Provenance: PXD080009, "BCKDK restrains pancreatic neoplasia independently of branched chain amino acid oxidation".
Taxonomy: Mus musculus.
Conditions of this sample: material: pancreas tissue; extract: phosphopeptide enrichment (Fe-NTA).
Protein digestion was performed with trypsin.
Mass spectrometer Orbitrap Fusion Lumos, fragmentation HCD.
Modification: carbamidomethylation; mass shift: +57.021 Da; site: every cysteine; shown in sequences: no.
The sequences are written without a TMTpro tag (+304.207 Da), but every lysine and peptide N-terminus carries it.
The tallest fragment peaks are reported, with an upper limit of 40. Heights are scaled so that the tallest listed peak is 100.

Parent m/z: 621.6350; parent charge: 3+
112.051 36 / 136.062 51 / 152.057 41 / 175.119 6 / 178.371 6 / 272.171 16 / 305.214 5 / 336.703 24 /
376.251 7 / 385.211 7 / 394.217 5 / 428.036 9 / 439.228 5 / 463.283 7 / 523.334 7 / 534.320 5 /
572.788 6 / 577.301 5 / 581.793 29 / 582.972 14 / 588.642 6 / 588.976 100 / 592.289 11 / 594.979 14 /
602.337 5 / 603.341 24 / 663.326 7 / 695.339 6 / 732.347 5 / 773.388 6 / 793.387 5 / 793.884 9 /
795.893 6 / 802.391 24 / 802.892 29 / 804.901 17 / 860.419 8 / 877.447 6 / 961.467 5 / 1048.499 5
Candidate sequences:
  ASAS[+79.9663]PSTSSTSSRPR (confident, 99%)
Modified residues: phosphorylation on S4
Elemental formula: C65[13C]7H125N22[15N]2O31P
Matched intensity: 43%
Backbone bonds with an ion: 8 of 14
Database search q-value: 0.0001
Protein: Phosphatase and actin regulator (Phactr2, Q91VK6)
Protein's organism: Mus musculus
Precursor neutral mass: 1861.883 Da
Identified fragments:
y1 175.12
y2 272.17
tag ion 305.21
b1 376.25
y8^2 439.23
b2 463.28
b3 534.32
y11-H2O^2 572.79
y11^2 581.79
parent-H3PO4^3 588.98
y5 602.34
b4-H3PO4 603.34
y14-H3PO4^2 695.34
y7-NH3 773.39
y8-NH3 860.42
y8 877.45
y9-NH3 961.47
y10-NH3 1048.50